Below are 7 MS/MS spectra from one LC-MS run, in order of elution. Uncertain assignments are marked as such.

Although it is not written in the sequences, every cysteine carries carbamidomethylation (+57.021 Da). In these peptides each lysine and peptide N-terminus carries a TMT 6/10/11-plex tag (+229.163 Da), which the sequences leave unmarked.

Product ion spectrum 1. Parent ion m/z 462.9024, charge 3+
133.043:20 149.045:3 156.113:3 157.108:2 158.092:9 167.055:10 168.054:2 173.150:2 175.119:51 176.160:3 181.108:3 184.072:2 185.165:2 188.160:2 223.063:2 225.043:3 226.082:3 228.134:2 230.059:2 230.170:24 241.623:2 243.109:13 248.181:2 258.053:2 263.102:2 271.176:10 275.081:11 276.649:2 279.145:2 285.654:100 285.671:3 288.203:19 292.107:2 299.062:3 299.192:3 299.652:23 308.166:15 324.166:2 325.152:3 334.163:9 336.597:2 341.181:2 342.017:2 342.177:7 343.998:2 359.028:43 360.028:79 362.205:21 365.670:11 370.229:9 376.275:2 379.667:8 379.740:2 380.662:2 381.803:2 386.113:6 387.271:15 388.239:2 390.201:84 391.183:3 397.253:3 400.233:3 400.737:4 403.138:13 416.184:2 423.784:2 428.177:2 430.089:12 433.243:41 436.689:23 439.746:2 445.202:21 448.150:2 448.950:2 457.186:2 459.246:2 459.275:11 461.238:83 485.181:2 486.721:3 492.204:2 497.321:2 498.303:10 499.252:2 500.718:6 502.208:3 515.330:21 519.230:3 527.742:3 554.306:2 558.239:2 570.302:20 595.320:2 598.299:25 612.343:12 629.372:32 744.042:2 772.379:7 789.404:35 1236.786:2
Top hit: CAHCNQVIR
Confidence: 99%
Also possible: none close
Calculated mass: 1385.6859 Da
Mass error: -0.4 ppm
Protein: PDZ and LIM domain protein 5 (PDLIM5, Q96HC4)
Stretches of unproven order: none
Interpreted peaks: 133.043 is imm. C(cam); 157.108 is y1-H2O; 158.092 is y1-NH3; 175.119 is y1; 228.134 is internal-QV; 230.170 is tag ion; 243.109 is internal-NQ; 271.176 is y2-NH3; 275.081 is internal-CN; 288.203 is y2; 299.652 is b3++; 342.177 is internal-NQV; 362.205 is a1; 379.667 is b4++; 387.271 is y3; 390.201 is b1; 403.138 is internal-CNQ; 428.177 is b5-NH3++; 433.243 is a2; 436.689 is b5++; 461.238 is b2; 492.204 is b6-NH3++; 497.321 is y4-H2O; 498.303 is y4-NH3; 499.252 is y8++; 500.718 is b6++; 502.208 is internal-CNQV; 515.330 is y4; 570.302 is a3; 598.299 is b3; 612.343 is y5-NH3; 629.372 is y5; 772.379 is y6-NH3; 789.404 is y6

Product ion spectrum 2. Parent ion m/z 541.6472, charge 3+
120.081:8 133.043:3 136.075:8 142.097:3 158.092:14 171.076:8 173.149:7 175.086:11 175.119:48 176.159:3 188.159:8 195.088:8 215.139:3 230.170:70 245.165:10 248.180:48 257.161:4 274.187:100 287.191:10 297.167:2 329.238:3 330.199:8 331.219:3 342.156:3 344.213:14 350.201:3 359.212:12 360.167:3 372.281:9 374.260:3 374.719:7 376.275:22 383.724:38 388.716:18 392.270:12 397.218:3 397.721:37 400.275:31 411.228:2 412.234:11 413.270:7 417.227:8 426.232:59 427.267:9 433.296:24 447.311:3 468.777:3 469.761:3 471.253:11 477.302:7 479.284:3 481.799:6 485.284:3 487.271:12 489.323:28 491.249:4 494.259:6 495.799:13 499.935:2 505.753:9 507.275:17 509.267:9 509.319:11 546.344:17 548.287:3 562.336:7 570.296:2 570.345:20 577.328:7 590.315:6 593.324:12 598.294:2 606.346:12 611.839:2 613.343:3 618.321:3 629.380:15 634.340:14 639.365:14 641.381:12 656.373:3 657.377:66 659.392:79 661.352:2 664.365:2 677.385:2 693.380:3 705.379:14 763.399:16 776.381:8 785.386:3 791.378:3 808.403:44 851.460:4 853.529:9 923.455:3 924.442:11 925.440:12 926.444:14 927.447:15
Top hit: GIP(+15.99)GSHGLP(+15.99)GP(+15.99)K
Confidence: 75%
Also possible: none close
Interpreted peaks: 230.170 is tag ion; 245.165 is y2++; 287.191 is b1; 330.199 is y4++; 372.281 is a2; 376.275 is y1; 388.716 is b6-H2O++; 397.721 is b6++; 400.275 is b2; 417.227 is b7-H2O++; 426.232 is b7++; 489.323 is y2; 546.344 is y3; 570.345 is b4; 629.380 is a5; 639.365 is b5-H2O; 641.381 is y4-H2O; 657.377 is b5; 659.392 is y4; 851.460 is b7

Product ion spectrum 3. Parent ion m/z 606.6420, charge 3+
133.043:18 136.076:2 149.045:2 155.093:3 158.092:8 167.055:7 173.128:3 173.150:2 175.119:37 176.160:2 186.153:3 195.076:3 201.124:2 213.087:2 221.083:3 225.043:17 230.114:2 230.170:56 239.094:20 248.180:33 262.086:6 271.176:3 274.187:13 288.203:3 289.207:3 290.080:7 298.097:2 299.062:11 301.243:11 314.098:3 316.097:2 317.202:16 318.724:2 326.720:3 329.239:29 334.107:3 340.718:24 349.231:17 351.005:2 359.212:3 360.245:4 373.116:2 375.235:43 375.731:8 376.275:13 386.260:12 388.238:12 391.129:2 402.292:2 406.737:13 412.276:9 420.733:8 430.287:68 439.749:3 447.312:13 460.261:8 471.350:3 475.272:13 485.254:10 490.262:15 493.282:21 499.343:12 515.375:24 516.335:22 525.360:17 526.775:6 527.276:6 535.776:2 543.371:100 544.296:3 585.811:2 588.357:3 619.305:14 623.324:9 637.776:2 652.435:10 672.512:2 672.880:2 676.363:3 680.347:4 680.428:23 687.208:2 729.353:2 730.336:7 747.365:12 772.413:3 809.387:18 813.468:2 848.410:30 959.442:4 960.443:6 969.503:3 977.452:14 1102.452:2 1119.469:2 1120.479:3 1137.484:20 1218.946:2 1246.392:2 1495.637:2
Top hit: VTLHCETQEDSLR with an M+1 precursor
Confidence: 99%
Also possible: none close
Calculated mass: 1815.8988 Da
Protein: Fc receptor-like protein 5 (FCRL5, Q96RD9)
Stretches of unproven order: none
Interpreted peaks: 133.043 is imm. C(cam); 158.092 is y1-NH3; 173.128 is internal-SL-CO; 175.119 is y1; 201.124 is internal-SL; 230.114 is internal-TQ; 230.170 is tag ion; 262.086 is internal-CE-CO; 271.176 is y2-NH3; 288.203 is y2; 290.080 is internal-CE; 298.097 is internal-HC; 301.243 is a1; 329.239 is b1; 340.718 is b4++; 373.116 is internal-CET-H2O; 375.235 is y3; 391.129 is internal-CET; 402.292 is a2; 412.276 is b2-H2O; 420.733 is b5++; 430.287 is b2; 485.254 is b6++; 490.262 is y4; 515.375 is a3; 525.360 is b3-H2O; 526.775 is b7-H2O++; 527.276 is b7-H2O++ M+1; 535.776 is b7++; 543.371 is b3; 619.305 is y5; 637.776 is y10++; 652.435 is a4; 680.428 is b4; 729.353 is y6-H2O; 730.336 is y6-NH3; 747.365 is y6; 848.410 is y7; 959.442 is y8-H2O; 960.443 is y8-H2O M+1; 969.503 is b6; 977.452 is y8; 1119.469 is y9-H2O; 1120.479 is y9-H2O M+1; 1137.484 is y9

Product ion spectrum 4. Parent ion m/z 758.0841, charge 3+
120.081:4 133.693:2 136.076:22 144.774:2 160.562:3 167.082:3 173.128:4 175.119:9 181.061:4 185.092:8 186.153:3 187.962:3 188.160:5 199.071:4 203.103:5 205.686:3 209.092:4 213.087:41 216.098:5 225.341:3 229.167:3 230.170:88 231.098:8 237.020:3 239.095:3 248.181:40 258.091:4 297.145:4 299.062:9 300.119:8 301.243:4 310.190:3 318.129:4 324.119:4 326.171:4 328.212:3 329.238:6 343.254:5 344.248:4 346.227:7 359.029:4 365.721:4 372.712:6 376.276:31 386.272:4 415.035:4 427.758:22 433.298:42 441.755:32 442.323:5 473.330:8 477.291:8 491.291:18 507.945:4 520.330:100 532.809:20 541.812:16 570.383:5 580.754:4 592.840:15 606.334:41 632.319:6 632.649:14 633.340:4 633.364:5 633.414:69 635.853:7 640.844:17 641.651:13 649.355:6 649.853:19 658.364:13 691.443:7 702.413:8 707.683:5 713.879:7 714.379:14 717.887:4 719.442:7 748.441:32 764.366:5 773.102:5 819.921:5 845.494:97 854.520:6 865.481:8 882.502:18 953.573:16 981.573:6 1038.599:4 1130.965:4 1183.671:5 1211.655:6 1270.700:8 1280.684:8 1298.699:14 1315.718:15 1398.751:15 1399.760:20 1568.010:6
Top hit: RFSVYVTESQPDLSGK with an M+1 precursor
Confidence: 99%
Also possible: none close
Calculated mass: 2270.2312 Da
Protein: Translation initiation factor eIF2B subunit alpha (EIF2B1, Q14232)
Stretches of unproven order: F2-V4
Interpreted peaks: 120.081 is imm. F; 136.076 is imm. Y; 185.092 is internal-PD-CO; 203.103 is internal-TE-CO; 213.087 is internal-PD; 216.098 is internal-SQ; 230.170 is tag ion; 231.098 is internal-TE; 300.119 is internal-TES-H2O; 318.129 is internal-TES; 326.171 is internal-PDL; 365.721 is y5-H2O++; 376.276 is y1; 386.272 is b1; 433.298 is y2; 441.755 is b5++; 491.291 is b6++; 520.330 is y3; 532.809 is b7-H2O++; 541.812 is b7++; 606.334 is b8++; 633.414 is y4; 640.844 is b9-H2O++; 649.853 is b9++; 691.443 is a4; 702.413 is b4-NH3; 713.879 is b10++; 714.379 is b10++ M+1; 719.442 is b4; 748.441 is y5; 819.921 is b12++; 845.494 is y6; 865.481 is b5-NH3; 882.502 is b5; 953.573 is a6; 981.573 is b6; 1183.671 is a8; 1211.655 is b8; 1270.700 is a9; 1280.684 is b9-H2O; 1298.699 is b9

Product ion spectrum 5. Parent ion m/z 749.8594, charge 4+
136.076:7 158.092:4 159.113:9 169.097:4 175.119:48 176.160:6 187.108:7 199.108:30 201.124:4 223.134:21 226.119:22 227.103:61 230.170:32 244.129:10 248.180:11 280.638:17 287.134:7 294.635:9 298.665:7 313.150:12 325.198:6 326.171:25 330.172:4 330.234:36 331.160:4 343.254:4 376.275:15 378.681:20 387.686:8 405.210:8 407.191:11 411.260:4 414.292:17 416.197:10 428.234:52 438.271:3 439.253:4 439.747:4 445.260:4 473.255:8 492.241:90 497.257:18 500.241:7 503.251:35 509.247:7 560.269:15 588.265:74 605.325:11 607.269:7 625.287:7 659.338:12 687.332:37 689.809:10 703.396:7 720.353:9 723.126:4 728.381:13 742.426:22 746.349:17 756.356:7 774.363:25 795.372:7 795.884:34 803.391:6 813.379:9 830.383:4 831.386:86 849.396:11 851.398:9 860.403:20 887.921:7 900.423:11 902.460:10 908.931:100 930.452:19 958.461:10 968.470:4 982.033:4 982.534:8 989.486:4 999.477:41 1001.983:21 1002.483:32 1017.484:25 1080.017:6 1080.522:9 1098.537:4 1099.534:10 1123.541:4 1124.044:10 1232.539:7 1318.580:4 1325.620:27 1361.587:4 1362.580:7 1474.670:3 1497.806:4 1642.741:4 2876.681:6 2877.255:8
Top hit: MDCVSGLSVPEVLEEDRELDSTER with an M+2 precursor
Confidence: 99%
Also possible: none close
Calculated mass: 2993.4161 Da
Protein: Inositol 1,4,5-trisphosphate-gated calcium channel ITPR3 (ITPR3, Q14573)
Stretches of unproven order: M1-L7, E15-D16, T22-E23
Interpreted peaks: 158.092 is y1-NH3; 175.119 is y1; 226.119 is internal-VSG-H2O; 230.170 is tag ion; 244.129 is internal-VSG; 287.134 is y2-NH3; 326.171 is internal-VPE; 405.210 is y3; 416.197 is y7-H2O++; 439.253 is internal-PEVL; 492.241 is y4; 503.251 is y8++; 607.269 is y5; 625.287 is y10++; 689.809 is y11++; 720.353 is y6; 746.349 is y12++; 795.884 is y13++; 831.386 is y7-H2O; 849.396 is y7; 851.398 is y14-H2O++; 860.403 is y14++; 900.423 is y15-NH3++; 908.931 is y15++; 958.461 is y16++; 1001.983 is y17++; 1002.483 is y17++ M+1; 1232.539 is y10-NH3; 1361.587 is y11-NH3; 1362.580 is y11-NH3 M+1; 1474.670 is y12-NH3

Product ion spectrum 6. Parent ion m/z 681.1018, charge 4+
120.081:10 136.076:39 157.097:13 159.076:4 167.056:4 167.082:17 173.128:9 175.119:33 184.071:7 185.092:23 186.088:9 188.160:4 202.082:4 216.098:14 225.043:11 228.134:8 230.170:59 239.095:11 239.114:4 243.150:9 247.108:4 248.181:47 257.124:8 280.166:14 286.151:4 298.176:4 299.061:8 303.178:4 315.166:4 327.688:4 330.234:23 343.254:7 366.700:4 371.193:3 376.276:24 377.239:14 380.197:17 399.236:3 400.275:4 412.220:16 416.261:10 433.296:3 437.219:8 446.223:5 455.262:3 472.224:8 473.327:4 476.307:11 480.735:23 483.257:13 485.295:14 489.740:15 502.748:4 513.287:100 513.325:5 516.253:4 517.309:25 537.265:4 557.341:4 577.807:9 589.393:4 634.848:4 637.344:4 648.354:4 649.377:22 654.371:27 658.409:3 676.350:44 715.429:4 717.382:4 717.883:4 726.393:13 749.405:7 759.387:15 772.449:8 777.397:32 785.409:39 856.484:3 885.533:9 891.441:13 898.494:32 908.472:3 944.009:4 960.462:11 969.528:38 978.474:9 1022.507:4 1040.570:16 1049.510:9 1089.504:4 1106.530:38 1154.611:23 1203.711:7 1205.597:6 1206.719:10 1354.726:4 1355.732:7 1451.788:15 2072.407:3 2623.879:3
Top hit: M(+15.99)AEYTNSAGVPSLNAALMHTLQR with an M+1 precursor
Confidence: 95%
Also possible: none close
Calculated mass: 2719.3625 Da
Protein: Golgi SNAP receptor complex member 1 (GOSR1, O95249)
Stretches of unproven order: M1-V10, S12-L13
Interpreted peaks: 136.076 is imm. Y; 175.119 is y1; 216.098 is internal-SAG; 228.134 is internal-AGV; 230.170 is tag ion; 257.124 is internal-NAA; 280.166 is internal-PSL-H2O; 286.151 is y2-NH3; 298.176 is internal-PSL; 303.178 is y2; 315.166 is internal-SLN; 327.688 is y5++; 399.236 is y3-NH3; 412.220 is internal-PSLN; 416.261 is y3; 483.257 is internal-PSLNA; 513.287 is b3-CH4SO; 517.309 is y4; 577.807 is y10++; 637.344 is y5-NH3; 654.371 is y5; 676.350 is p-H2O++++; 717.382 is y13-H2O++; 717.883 is y13-NH3++; 726.393 is y13++; 777.397 is b5-CH4SO; 785.409 is y6; 891.441 is b6-CH4SO; 898.494 is y7; 969.528 is y8; 978.474 is b7-CH4SO; 1040.570 is y9; 1049.510 is b8-CH4SO; 1106.530 is b9-CH4SO; 1154.611 is y10; 1205.597 is b10-CH4SO; 1354.726 is y12; 1355.732 is y12 M+1; 1451.788 is y13

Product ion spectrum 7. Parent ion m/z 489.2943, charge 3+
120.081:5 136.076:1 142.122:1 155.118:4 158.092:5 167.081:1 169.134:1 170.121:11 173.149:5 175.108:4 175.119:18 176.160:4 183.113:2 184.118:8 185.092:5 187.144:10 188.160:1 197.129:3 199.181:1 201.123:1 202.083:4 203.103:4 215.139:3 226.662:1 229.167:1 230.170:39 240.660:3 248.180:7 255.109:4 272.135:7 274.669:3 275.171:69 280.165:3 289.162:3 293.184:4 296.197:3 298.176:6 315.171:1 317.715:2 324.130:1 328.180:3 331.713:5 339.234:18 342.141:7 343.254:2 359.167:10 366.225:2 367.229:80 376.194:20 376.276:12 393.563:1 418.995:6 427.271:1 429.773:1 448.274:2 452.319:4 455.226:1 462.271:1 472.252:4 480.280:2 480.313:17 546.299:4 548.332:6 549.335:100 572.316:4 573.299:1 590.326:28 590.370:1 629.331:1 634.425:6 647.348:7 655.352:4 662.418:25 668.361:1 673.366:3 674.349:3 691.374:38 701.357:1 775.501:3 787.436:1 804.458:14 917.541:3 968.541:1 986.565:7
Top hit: HLS(-18.01)LLTTLSNR
Confidence: 90%
Also possible: none close
Calculated mass: 1464.8616 Da
Mass error: -0.3 ppm
Protein: Vitamin D-binding protein (GC, P02774)
Stretches of unproven order: T7-L8
Interpreted peaks: 155.118 is internal-LS(-18.01)-CO; 158.092 is y1-NH3; 175.108 is internal-TT-CO; 175.119 is y1; 183.113 is internal-LS(-18.01); 184.118 is b1++; 185.092 is internal-TT-H2O; 187.144 is internal-LT-CO; 197.129 is internal-LT-H2O; 201.123 is internal-LS; 202.083 is internal-SN; 203.103 is internal-TT; 215.139 is internal-LT; 230.170 is tag ion; 240.660 is b2++; 272.135 is y2-NH3; 275.171 is b3++; 289.162 is y2; 296.197 is internal-LS(-18.01)L; 331.713 is b4++; 339.234 is a1; 359.167 is y3-NH3; 367.229 is b1; 376.194 is y3; 429.773 is b6-H2O++; 452.319 is a2; 472.252 is y4-NH3; 480.313 is b2; 549.335 is b3; 572.316 is y5-H2O; 573.299 is y5-NH3; 590.326 is y5; 634.425 is a4; 662.418 is b4; 673.366 is y6-H2O; 674.349 is y6-NH3; 691.374 is y6; 775.501 is b5; 787.436 is y7-NH3; 804.458 is y7; 917.541 is y8; 986.565 is y9

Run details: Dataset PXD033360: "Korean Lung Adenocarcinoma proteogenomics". The sample was sourced from Homo sapiens. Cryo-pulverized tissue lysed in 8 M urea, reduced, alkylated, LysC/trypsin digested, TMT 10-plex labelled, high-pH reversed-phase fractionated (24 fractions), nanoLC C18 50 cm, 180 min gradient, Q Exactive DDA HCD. Digestion of the proteins employed trypsin. Instrument: Q Exactive; fragmentation: HCD.